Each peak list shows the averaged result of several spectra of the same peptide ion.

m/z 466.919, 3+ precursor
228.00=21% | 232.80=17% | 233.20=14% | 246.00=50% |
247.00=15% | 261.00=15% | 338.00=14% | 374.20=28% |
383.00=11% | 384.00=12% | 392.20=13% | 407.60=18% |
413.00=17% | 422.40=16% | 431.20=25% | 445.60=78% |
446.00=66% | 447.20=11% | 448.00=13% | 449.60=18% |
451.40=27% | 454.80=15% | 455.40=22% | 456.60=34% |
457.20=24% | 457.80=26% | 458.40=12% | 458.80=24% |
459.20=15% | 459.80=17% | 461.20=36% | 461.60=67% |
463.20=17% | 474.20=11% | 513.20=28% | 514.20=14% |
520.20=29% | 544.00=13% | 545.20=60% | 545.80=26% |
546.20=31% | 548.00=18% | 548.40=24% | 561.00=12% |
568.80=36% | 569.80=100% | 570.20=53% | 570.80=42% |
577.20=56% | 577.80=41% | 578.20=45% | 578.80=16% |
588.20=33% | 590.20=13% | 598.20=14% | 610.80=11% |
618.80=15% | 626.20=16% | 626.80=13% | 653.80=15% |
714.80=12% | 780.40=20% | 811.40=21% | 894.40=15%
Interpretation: M(+15.99)IISHNVNIDVK (prob. 0.99)
PTMs: oxidation on M1 | Backbone bonds with an ion: 6 of 11 | Residues the ladder does not order: M1-I2, S4-H5, N6-V7, I9-D10, V11-K12
What each peak is: 246.00 y2 | 474.20 y4 | 588.20 y5 | 513.20 y9^2 | 569.80 y10^2 | 261.00 b2 | 374.20 b3 | 598.20 b5 | 811.40 b7 | 463.20 b8^2 | 577.20 b10^2 | 457.20 y4-17 | 626.80 b11^2 or y11^2

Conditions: Origin (species): Danio rerio. Fragment ions were generated by CID. Fragment tolerance: 0.5 m/z.